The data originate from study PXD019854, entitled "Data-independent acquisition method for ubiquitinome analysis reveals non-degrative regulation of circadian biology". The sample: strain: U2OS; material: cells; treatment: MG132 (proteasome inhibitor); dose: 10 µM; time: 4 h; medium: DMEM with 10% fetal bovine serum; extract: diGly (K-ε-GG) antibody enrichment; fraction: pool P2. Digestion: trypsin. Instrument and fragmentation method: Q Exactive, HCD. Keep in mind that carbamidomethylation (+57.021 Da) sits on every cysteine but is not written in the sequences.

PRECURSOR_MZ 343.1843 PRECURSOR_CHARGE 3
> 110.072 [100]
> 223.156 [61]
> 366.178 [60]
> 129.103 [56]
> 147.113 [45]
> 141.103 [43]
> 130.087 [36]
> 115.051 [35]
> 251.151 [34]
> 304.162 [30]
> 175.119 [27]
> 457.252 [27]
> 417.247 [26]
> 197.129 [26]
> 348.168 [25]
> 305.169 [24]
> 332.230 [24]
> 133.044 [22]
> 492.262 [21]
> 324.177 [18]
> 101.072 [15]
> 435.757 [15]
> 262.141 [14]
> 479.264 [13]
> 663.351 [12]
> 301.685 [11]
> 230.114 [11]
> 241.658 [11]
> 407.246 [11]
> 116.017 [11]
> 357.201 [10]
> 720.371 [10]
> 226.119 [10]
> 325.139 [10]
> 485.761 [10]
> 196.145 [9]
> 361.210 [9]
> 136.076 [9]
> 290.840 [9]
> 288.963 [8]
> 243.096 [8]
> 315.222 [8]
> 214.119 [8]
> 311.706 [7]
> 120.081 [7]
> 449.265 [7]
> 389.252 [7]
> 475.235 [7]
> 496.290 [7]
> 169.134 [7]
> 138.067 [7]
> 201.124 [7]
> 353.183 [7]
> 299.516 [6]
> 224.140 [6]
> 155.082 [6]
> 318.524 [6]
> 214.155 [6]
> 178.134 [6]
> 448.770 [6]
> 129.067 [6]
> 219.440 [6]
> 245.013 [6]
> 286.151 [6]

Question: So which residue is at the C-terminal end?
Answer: Lysine, written K.

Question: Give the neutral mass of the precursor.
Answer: 1026.531 Da, where the mass equals 3 times (m/z − 1.00728).

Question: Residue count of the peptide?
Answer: Its length is 7 residues.

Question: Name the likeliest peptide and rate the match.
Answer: HIDLCK(+114.04)K, very strong, 99%

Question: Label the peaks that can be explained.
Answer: 110.072 imm. H; 129.103 y1-H2O; 130.087 y1-NH3; 133.044 imm. C(cam); 147.113 y1; 223.156 a2; 251.151 b2; 348.168 b3-H2O; 366.178 b3; 389.252 y2; 479.264 b4

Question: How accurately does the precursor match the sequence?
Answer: Calc. m/z 343.1833, error +2.9 ppm.

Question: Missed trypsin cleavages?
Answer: None present.

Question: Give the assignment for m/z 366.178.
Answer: The ion b3 gives the peak at m/z 366.178; it corresponds to the first 3 residues (HID), charge 1+.